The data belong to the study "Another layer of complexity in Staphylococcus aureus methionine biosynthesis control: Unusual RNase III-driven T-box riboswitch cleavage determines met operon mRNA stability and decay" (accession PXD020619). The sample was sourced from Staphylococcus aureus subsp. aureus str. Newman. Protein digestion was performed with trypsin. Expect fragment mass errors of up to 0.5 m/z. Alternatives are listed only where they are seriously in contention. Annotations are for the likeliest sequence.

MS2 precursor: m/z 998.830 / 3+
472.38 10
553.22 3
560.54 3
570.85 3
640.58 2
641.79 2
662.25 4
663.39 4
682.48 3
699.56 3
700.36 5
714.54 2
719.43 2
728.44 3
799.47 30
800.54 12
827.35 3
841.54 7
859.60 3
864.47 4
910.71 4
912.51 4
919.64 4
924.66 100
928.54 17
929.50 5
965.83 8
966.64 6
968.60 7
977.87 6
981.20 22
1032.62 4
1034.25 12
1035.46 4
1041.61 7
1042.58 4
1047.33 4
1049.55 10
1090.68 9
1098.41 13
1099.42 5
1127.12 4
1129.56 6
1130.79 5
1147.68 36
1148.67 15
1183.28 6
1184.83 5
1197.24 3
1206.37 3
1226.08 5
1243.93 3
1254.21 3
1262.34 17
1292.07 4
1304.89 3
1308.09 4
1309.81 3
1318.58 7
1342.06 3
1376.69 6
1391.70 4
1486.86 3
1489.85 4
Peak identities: 924.66 is y16^2; 1147.68 is b10 or y20^2; 799.47 is y7; 981.20 is y17^2; 928.54 is y8; 1262.34 is b22^2; 1098.41 is y19^2 or b19^2; 1034.25 is b18^2; 472.38 is y4; 1041.61 is y9; 929.50 is y8+i; 1042.58 is y9+i
Sequence: DINKETVSFIPNYDDTTLEPMVLPSR
Estimated confidence: probable
Modified residues: none; Elemental formula: C132H208N32O45S; Calculated monoisotopic mass: 2993.4692 Da; Explained intensity: 53%; Bond coverage: 6 of 25; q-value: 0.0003